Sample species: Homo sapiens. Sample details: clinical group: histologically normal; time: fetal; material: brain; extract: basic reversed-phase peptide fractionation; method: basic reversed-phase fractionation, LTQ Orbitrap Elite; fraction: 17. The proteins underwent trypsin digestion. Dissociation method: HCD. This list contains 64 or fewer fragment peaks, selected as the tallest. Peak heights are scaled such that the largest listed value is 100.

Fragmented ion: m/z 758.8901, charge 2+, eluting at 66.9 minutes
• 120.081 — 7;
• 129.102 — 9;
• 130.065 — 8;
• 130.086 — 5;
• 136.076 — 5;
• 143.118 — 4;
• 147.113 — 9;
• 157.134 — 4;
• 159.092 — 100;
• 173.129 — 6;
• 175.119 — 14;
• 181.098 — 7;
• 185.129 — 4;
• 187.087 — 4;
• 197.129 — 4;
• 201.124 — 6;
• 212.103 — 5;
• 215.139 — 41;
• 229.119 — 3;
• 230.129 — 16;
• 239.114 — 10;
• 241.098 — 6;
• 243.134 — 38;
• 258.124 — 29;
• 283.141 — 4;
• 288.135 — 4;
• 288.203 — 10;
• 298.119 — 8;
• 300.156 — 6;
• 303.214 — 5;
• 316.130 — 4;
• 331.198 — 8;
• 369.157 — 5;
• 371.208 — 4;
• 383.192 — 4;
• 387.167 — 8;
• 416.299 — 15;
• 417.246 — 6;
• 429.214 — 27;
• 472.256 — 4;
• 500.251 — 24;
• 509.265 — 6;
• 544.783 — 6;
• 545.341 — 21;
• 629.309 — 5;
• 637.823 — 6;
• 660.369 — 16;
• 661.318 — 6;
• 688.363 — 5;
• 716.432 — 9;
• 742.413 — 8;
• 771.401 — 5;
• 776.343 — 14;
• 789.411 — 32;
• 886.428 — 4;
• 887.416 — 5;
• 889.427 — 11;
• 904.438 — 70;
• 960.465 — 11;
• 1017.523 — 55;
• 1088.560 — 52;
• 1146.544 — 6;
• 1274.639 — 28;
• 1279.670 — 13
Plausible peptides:
#1 LEWAIDEDELRK (confidence 0.99)
PTMs: none; Formula: C67H105N17O23; Calculated monoisotopic mass: 1515.7569 Da; Precursor mass error: +5.7 ppm; Cleavages seen: 10 of 11; Protein match: PH and SEC7 domain-containing protein 2 (PSD2, Q9BQI7); Organism: Homo sapiens
Interpreted peaks: y1 (147.113), y2 (303.214), y3 (416.299), y4 (545.341), y5 (660.369), y6 (789.411), y7 (904.438), y8 (1017.523), y8++ (509.265), y9 (1088.560), y9++ (544.783), y10 (1274.639), y10++ (637.823), b2 (243.134), b3 (429.214), b4 (500.251), y1-H2O (129.102), y1-NH3 (130.086), y6-H2O (771.401), y7-H2O (886.428), y7-NH3 (887.416), y10-NH3++ (629.309), a2 (215.139), a4 (472.256), internal-AI-CO (157.134), internal-AI (185.129), internal-ID-CO (201.124), internal-ID (229.119), internal-WA-CO (230.129), internal-WA (258.124), internal-EW-CO (288.135), internal-EW-H2O (298.119), internal-AID (300.156), internal-EW (316.130), internal-EWA-H2O (369.157), internal-WAI (371.208), internal-EWA (387.167), imm(W) (159.092)